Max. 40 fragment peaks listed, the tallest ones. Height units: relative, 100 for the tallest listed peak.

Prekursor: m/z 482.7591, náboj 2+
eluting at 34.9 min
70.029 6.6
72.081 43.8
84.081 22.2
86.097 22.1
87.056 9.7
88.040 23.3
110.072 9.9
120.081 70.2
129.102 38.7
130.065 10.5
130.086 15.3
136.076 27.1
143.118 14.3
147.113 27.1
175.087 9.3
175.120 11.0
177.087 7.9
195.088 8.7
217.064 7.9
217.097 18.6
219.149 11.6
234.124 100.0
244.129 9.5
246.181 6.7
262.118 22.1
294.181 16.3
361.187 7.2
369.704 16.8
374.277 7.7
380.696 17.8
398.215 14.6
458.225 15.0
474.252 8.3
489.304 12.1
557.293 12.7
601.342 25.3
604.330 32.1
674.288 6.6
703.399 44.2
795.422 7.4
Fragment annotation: {"V immonium": 72.08, "K-17 immonium": 84.08, "a1": 87.06, "D immonium": 88.04, "F immonium": 120.08, "y1-18": 129.10, "y1-17": 130.09, "y1": 147.11, "a2": 234.12, "internal DK": 244.13, "y2": 246.18, "b2": 262.12, "b3": 361.19, "y3": 374.28, "internal VDDK": 458.23, "y4": 489.30, "y5": 604.33, "y6": 703.40}
Leading candidate: NFVDDKVK
Assignment confidence: firm
Other contenders: none
PTMs: none | Formula: C43H69N11O14 | Monoisotopic mass: 963.5025 Da | Explained intensity: 63% | Bonds covered: 6 of 7 | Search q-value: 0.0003 | Organism: Segatella baroniae | Measured neutral mass: 963.504 Da

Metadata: Sample from Segatella baroniae B14. The sample: strain: B14; material: cells; medium: M2-B. The proteins were cleaved with trypsin. Acquisition details: instrument Q Exactive HF, fragmentation HCD.